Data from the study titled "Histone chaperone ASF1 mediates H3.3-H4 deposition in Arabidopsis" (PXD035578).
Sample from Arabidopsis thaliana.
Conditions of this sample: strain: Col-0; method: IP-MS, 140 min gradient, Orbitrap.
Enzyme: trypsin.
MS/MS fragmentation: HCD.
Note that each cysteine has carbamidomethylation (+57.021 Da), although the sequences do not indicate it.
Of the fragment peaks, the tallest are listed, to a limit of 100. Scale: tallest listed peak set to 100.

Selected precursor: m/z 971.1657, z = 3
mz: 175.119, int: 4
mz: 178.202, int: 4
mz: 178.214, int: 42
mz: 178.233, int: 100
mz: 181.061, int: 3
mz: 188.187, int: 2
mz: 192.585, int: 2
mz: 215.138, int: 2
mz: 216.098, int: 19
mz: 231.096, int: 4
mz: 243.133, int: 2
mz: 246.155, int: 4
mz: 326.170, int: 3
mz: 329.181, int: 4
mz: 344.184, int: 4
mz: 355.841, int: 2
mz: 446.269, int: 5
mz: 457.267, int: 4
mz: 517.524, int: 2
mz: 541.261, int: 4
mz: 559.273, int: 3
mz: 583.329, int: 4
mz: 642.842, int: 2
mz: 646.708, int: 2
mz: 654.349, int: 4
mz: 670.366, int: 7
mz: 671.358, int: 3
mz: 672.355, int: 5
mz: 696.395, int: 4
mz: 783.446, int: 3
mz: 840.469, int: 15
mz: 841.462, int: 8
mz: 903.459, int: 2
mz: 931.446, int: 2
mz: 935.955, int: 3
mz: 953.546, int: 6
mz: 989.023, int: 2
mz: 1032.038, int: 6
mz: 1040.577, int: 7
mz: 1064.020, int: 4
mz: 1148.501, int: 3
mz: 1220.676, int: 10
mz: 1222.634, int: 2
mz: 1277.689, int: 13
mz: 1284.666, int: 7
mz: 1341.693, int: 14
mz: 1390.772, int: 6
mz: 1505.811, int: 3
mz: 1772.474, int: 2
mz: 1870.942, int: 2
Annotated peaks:
175.12: y1 +R
246.16: y2 +A
446.27: y4 +SL
583.33: y5 +H
670.37: y6 +S
783.45: y7 +L
840.47: y8 +G
953.55: y9 +L
1040.58: y10 +S
1284.67: y12 +PM(ox)
642.84: y12²⁺
1341.69: y13 +G
671.36: y13²⁺
1064.02: y21²⁺
216.10: b2 +SQ
329.18: b3 +L
559.27: b5 +TE
672.36: b6 +L
1220.68: y12-CH4SO
1277.69: y13-CH4SO
1390.77: y14-CH4SO
1505.81: y15-CH4SO
541.26: b5-H2O
654.35: b6-H2O
326.17: internal LTE-H2O
344.18: internal LTE
457.27: internal LTEL
Suggested sequence: SQLTELISGLGDQDLGPM(ox)SLGLSHSLAR
Match confidence: very strong, 99%
Elemental formula: C123H207N35O44S | Precursor mass error: -0.1 ppm | Intensity explained: 45% | Bond coverage: 16 of 27 | Observed mass: 2910.475 Da | Order taken from the database: S1-Q2, T4-E5, S8-L15, P17-M18, S25-L26